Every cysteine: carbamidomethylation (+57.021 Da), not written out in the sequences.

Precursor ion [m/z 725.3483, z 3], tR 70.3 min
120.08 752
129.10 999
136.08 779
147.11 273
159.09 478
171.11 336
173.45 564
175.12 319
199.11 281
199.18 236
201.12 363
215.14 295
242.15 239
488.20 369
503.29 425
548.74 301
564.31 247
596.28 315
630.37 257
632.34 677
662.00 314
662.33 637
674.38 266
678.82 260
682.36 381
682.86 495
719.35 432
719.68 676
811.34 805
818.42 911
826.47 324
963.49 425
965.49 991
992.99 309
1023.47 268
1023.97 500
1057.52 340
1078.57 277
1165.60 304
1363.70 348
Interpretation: KDEDWHPTSIFWELTNR
Confidence: very strong, 99%
Molecular formula: C99H140N26O30 | Theoretical neutral mass: 2173.0229 Da | Precursor error: +0.1 ppm | Neutral mass: 2173.023 Da | Stretches of unproven order: D2-D4, W5-H6, P7-T8, L14-N16
Peak labels: 965.49 = y7, 818.42 = y6, 811.34 = b6, 120.08 = immonium F, 632.34 = y5, 719.68 = precursor-NH3^3+, 1023.97 = y16^2+ isotope, 682.86 = y11^2+ isotope, 159.09 = immonium W, 719.35 = precursor-H2O^3+, 503.29 = y4, 682.36 = y11^2+, 488.20 = b4, 201.12 = internal SI, 1363.70 = y11, 171.11 = internal PT-CO, 175.12 = y1, 596.28 = b10-H2O^2+, 1165.60 = y9, 548.74 = b9^2+, 215.14 = internal LT, 199.11 = internal PT, 1078.57 = y8, 1023.47 = y16^2+, 678.82 = b11^2+

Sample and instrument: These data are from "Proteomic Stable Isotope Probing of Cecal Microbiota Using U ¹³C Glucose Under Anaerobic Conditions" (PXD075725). Proteins extracted from anaerobic cultures, FASP trypsin digestion (30 kDa filters), desalted; 1 µg peptides on XSelect CSH C18 nanoLC, 90 min gradient, Orbitrap Fusion DDA, HCD MS2 at 30,000 resolution, 5 m/z isolation window. The sample: organism: mouse cecal microbiota; treatment: 100% U-13C glucose labelling; medium: deoxygenated M9 medium with 0.3 g/L sodium thioglycolate; setting: anaerobic incubation. Cleaved with trypsin. The instrument in this experiment was Orbitrap Fusion Lumos; ions were fragmented by HCD.